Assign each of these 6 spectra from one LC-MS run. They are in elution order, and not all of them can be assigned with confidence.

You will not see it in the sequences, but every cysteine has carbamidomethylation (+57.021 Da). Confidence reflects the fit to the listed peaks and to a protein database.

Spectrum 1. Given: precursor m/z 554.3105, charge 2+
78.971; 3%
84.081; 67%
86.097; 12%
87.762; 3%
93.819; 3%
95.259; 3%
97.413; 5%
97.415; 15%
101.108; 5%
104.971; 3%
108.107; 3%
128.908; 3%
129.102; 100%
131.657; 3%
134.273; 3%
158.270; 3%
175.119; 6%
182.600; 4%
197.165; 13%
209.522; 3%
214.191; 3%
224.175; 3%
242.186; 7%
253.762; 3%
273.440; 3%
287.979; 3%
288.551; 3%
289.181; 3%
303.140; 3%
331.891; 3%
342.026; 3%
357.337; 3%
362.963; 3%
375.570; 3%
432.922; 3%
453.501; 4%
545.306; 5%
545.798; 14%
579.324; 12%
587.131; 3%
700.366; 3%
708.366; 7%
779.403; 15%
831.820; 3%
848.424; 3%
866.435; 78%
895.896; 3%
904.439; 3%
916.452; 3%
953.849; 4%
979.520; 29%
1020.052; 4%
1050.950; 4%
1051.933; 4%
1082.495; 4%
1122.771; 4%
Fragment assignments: 175.119 = y1 +R, 779.403 = y6, 866.435 = y7 +S, 979.520 = y8 +L, 242.186 = b2 +KL, 848.424 = y7-H2O, 224.175 = b2-H2O, 101.108 = a1, 214.191 = a2, 545.306 = p-H2O^2+, 545.798 = p-NH3^2+, 84.081 = imm K-NH3, 86.097 = imm L/I
Match: KLSQESFLR - 99%
Formula: C49H82N14O15
Monoisotopic mass: 1106.6084 Da
Bond coverage: 4 of 8
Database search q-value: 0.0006
Residues whose order the peaks leave open: Q4-L8

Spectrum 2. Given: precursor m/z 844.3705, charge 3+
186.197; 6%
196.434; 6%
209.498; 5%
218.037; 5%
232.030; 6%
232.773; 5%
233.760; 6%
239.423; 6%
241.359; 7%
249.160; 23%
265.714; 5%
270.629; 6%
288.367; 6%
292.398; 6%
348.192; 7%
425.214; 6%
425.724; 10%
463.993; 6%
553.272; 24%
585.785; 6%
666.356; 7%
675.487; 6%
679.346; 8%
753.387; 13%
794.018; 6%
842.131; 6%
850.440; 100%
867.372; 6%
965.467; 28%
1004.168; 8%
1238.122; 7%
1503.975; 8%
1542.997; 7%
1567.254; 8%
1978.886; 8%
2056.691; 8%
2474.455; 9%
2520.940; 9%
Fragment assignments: 425.214 = y3 +YSR, 553.272 = y5 +GA, 666.356 = y6 +I, 753.387 = y7 +S, 850.440 = y8 +P, 425.724 = y8^2+, 965.467 = y9 +D, 348.192 = b3 +IYA, 679.346 = b6-CH4SO, 249.160 = a2
Match: IYAM[Oxidation]FTNTDDNTYDPSIGAYSR - 90%
Formula: C110H159N27O40S
Monoisotopic mass: 2530.0958 Da
Bond coverage: 7 of 21
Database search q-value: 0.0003
Residues whose order the peaks leave open: I1-A3, M4-Y13, G18-A19, Y20-R22

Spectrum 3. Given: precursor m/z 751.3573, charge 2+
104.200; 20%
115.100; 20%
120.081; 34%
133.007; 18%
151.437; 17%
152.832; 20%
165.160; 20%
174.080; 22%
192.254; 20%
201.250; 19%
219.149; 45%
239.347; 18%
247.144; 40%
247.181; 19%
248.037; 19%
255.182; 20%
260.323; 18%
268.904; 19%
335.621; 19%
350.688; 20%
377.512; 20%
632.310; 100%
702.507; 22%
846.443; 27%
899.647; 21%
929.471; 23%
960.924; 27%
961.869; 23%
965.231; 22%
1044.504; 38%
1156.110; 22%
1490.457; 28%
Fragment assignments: 632.310 = y7, 846.443 = y9 +TI, 247.144 = b2 +VF, 1044.504 = y11-CH4SO, 219.149 = a2, 120.081 = imm F
Match: VFFDM[Oxidation]TIGGQSAGR - 60%

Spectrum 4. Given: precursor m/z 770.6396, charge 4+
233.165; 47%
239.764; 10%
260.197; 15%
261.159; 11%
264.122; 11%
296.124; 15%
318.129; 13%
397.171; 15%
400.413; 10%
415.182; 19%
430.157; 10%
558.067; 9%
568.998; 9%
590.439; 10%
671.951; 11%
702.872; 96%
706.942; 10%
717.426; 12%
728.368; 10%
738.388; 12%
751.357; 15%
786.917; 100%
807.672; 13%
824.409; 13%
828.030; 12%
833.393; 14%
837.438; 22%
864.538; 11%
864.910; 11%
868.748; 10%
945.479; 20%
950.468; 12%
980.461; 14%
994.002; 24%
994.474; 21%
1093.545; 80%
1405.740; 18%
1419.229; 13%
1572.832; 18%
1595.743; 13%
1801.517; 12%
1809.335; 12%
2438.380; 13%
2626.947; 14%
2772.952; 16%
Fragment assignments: 260.197 = y2 +LK, 702.872 = y11^2+, 738.388 = y12^2+ +A, 1572.832 = y13 +P, 786.917 = y13^2+, 837.438 = y14^2+ +T, 945.479 = y16^2+ +SE, 994.002 = y17^2+ +P, 261.159 = b2 +IF, 994.474 = b8, 1093.545 = b9 +V, 233.165 = a2, 318.129 = int(SET), 415.182 = int(PSET)
Match: IFFANHTYVPSETPAPLVEYREEELK - 90%
Formula: C143H211N33O43
Monoisotopic mass: 3078.5339 Da
Bond coverage: 9 of 25
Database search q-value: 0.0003
Residues whose order the peaks leave open: I1-F2, F3-Y8, S11-E12, P16-E24, L25-K26

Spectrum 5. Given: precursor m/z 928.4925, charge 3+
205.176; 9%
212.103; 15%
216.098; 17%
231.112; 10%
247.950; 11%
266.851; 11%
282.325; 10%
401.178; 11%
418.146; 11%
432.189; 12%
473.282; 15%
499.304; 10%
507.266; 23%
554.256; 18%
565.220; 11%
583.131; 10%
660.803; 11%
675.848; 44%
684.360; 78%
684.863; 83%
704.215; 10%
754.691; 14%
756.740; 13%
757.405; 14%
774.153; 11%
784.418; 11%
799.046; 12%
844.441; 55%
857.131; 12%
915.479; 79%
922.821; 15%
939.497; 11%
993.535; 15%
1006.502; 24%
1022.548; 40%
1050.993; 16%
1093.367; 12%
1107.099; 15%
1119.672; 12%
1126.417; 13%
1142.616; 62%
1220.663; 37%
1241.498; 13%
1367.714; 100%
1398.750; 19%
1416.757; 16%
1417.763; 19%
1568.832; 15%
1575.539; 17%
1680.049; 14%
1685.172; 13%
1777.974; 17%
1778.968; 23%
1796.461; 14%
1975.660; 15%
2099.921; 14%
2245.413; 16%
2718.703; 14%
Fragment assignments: 473.282 = y4, 757.405 = y6 +HF, 844.441 = y7 +S, 915.479 = y8 +A, 1367.714 = y12, 684.360 = y12^2+, 784.418 = y14^2+ +SL, 1777.974 = y16 +PI, 993.535 = y18^2+ +HA, 1107.099 = y21^2+ +GLG, 1142.616 = y22^2+ +A, 1220.663 = y24^2+ +GV, 216.098 = b2 +NT, 401.178 = b4 +QG, 1006.502 = b11, 1416.757 = b15, 675.848 = y12-NH3^2+, 554.256 = b6-NH3, 1398.750 = b15-H2O, 922.821 = p-NH3^3+, 212.103 = int(PN), 684.863 = y12^2+ isotope, 1417.763 = b15 isotope, 1778.968 = y16 isotope
Match: NTQGVAGLGHAPISLPNQLASHFGLQR - 99%
Formula: C122H195N39O36
Monoisotopic mass: 2782.4627 Da
Bond coverage: 13 of 26
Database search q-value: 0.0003
Residues whose order the peaks leave open: N1-T2, G7-G9, H10-A11, P12-I13, S14-L15, P16-L19, H22-F23, G24-R27

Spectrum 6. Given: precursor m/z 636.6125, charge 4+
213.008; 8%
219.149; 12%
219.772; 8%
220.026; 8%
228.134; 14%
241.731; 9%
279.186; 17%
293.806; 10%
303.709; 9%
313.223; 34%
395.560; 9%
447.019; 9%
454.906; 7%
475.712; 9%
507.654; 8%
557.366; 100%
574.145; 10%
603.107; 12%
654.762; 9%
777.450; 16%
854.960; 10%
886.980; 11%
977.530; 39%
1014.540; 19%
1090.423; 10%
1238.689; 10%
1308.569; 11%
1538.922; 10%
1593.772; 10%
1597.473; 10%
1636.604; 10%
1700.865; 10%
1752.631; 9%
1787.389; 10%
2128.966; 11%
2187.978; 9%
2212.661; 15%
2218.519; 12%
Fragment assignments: 557.366 = y5, 279.186 = y5^2+, 777.450 = y7 +GY, 977.530 = y9 +AE, 228.134 = b3 +GIG
Match: GIGLVFTSPLHALFIAEGYPLSIK - 60%

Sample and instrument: Source species: Glycine max. Recorded for this sample: material: seed (soy ingredient); extract: Tris-HCl urea DTT PVPP buffer, tryptic digest. Protease: trypsin. The peptide ions were fragmented by HCD; the mass spectrometer was Q Exactive.